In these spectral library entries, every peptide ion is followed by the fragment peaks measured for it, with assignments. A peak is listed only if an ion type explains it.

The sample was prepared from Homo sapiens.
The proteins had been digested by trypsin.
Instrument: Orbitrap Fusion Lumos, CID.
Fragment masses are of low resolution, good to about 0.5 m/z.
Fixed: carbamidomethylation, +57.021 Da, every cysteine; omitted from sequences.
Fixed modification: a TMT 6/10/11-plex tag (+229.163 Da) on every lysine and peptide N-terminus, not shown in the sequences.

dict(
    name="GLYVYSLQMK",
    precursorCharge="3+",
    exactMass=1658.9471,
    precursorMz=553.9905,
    mzs=[318.4, 376.3, 377.3, 448.0, 457.1, 489.4, 500.0, 504.6, 507.3, 508.3, 513.7, 545.4, 577.3, 617.4, 618.3, 635.4, 642.7, 662.4, 748.5, 825.5, 894.5, 912.5, 1025.6],
    intensities=[8.0, 61.6, 15.8, 31.9, 13.4, 2.0, 4.1, 100.0, 50.4, 20.3, 31.0, 5.2, 9.3, 1.8, 5.1, 32.1, 12.2, 8.4, 2.0, 7.3, 10.9, 8.5, 3.3],
    label=["y3^2", "y1", "y1 iso1", "b6-H2O^2", "b6^2", "y2-H2O", "y6^2", "b7-H2O^2", "y2", "y2 iso1", "b7^2", "b3-H2O", "b8^2", "y3-H2O", "y3-NH3", "y3", "b9^2", "b4", "y4", "b5", "b6-H2O", "b6", "b7"]
)
Confidence: confident, 99%

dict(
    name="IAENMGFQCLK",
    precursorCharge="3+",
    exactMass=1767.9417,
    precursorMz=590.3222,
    mzs=[325.2, 376.2, 377.2, 389.2, 423.2, 462.8, 489.4, 490.4, 496.8, 561.0, 584.3, 640.9, 649.4, 657.4, 697.4, 777.5, 788.4, 828.5, 845.4, 992.4],
    intensities=[9.3, 100.0, 9.4, 14.7, 15.9, 10.9, 47.3, 12.0, 43.5, 18.7, 9.8, 78.0, 40.4, 9.8, 21.0, 14.0, 11.9, 7.0, 34.4, 16.4],
    label=["y3^2", "y1", "y1 iso1", "y4^2", "b6^2", "y5^2", "y2", "y2 iso1", "b7^2", "b8^2", "prec-H2O^3", "b9^2", "y3", "b4", "b10^2", "y4", "b5", "b6-NH3", "b6", "b7"]
)
Confidence: confident, 99%

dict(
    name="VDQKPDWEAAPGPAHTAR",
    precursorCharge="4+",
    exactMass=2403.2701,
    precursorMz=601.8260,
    mzs=[326.9, 347.2, 403.9, 465.5, 484.3, 485.3, 571.3, 652.4, 653.4, 664.6, 709.3, 710.4, 729.2, 764.7, 799.9, 806.4, 807.4, 877.5],
    intensities=[13.3, 2.9, 100.0, 59.5, 8.5, 3.5, 19.6, 16.7, 7.0, 17.4, 11.7, 5.9, 47.8, 68.9, 41.9, 54.3, 33.5, 14.4],
    label=["y6^2", "y3", "y8^2", "b4^2", "y4", "y4 iso1", "b6^2", "y6", "y6 iso1", "b7^2", "y7", "y7 iso1", "b8^2", "b9^2", "b10^2", "y8", "y8 iso1", "y9"]
)
Confidence: confident, 99%

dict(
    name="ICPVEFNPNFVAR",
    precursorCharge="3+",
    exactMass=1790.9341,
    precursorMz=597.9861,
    mzs=[246.1, 345.2, 350.2, 352.2, 409.3, 414.8, 482.8, 488.3, 492.2, 503.3, 504.2, 536.7, 545.4, 547.4, 589.3, 606.3, 642.3, 686.3, 699.4, 700.4, 703.4, 704.4, 724.4, 817.4, 818.5, 828.5, 829.4, 964.4, 965.4, 975.5, 1072.5, 1076.5, 1077.5, 1089.5, 1090.5, 1093.5, 1094.5],
    intensities=[4.0, 7.4, 37.4, 39.5, 10.8, 23.4, 25.6, 25.0, 10.4, 34.0, 2.4, 10.8, 13.4, 9.0, 3.5, 4.7, 12.3, 2.2, 28.8, 3.6, 100.0, 14.2, 10.1, 22.7, 6.2, 81.2, 11.5, 16.3, 4.0, 9.9, 7.6, 22.9, 3.9, 13.1, 3.3, 9.5, 2.6],
    label=["y2", "y3", "b4^2", "y6^2", "y7^2", "b5^2", "y8^2", "b6^2", "y4", "b2", "b2 iso1", "b7-H2O^2 or b7-NH3^2", "b7^2", "y9^2", "y5-NH3", "y5", "b9-H2O^2 or b9-NH3^2", "y6-NH3", "b4", "b4 iso1", "y6", "y6 iso1", "b10^2", "y7", "y7 iso1", "b5", "b5 iso1", "y8", "y8 iso1", "b6", "b7-NH3", "y9-NH3", "y9-NH3 iso1", "b7", "b7 iso1", "y9", "y9 iso1"]
)
Confidence: confident, 99%

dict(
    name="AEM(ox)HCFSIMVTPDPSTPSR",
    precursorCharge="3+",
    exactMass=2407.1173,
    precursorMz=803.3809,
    mzs=[301.2, 342.1, 479.2, 511.3, 611.3, 644.3, 660.5, 676.8, 714.4, 726.3, 767.9, 776.8, 856.4, 857.3, 882.9, 957.5, 1056.5, 1187.5],
    intensities=[13.6, 11.9, 31.0, 12.1, 35.6, 55.8, 11.2, 64.6, 67.3, 72.7, 83.6, 100.0, 84.4, 11.5, 20.8, 47.9, 26.4, 31.1],
    label=["b1", "y3-NH3", "y9^2", "b6^2", "b8^2 or y16^3", "y6", "y17^3", "b9^2", "b4", "b10^2", "y14^2", "b11^2", "y8", "y8 iso1", "b13^2", "y9", "y10", "y11"]
)
Confidence: confident, 99%